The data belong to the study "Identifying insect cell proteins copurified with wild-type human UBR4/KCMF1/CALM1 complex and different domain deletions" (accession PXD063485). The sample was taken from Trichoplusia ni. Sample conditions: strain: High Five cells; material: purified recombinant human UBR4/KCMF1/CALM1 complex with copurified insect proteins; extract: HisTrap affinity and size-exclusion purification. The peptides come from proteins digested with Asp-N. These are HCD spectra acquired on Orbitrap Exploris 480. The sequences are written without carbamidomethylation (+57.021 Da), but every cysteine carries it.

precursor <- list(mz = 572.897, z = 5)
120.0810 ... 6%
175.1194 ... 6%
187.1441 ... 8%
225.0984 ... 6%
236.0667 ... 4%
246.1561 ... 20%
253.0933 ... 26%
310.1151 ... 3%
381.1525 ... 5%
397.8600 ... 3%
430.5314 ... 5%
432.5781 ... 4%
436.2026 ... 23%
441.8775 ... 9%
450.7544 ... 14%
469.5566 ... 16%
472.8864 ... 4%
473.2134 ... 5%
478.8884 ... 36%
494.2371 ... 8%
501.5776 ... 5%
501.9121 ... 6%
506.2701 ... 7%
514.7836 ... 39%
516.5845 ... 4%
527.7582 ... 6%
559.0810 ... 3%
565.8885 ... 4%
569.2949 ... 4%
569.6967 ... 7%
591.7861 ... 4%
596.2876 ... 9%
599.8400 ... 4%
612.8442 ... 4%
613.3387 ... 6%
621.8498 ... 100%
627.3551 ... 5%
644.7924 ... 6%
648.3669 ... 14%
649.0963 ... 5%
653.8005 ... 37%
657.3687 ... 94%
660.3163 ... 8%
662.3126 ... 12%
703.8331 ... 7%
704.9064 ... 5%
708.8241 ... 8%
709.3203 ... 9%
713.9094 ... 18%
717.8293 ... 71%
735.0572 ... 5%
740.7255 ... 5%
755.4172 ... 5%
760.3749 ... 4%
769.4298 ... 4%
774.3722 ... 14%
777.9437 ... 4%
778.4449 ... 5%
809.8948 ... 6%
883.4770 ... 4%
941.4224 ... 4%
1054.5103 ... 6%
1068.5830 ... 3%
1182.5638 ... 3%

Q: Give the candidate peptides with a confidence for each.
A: DHGALFHRQEDQLATLQQQLREAR
Match confidence: high, 99%
Next best: none found

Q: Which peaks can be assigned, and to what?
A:
120.0810  imm(F)
175.1194  y1
225.0984  a2
246.1561  y2
253.0933  b2
310.1151  b3
381.1525  b4
397.8600  b10+++
436.2026  b11+++
450.7544  y7++
478.8884  b12+++
494.2371  b5
506.2701  y8-NH3++
514.7836  y8++
516.5845  b13+++
569.2949  precursor-H2O^5
596.2876  b10++
612.8442  y10-H2O++
613.3387  y10-NH3++
621.8498  y10++
627.3551  y5-NH3
644.7924  b11-H2O++
648.3669  y11-H2O++
653.8005  b11++
657.3687  y11++
704.9064  y12-H2O++
708.8241  b12-H2O++
709.3203  b12-NH3++
713.9094  y12++
717.8293  b12++
740.7255  y18+++
755.4172  y6-NH3
769.4298  y13-NH3++
774.3722  b13++
777.9437  y13++
778.4449  y13++ 13C
809.8948  b14++
883.4770  y7-NH3

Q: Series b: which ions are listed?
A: b2, b3, b4, b5, b10, b11, b12, b13 and b14.

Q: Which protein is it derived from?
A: Rab GTPase-binding effector protein 1 isoform X1 (LOC113502180, A0A7E5WFD3), residues 397 to 420.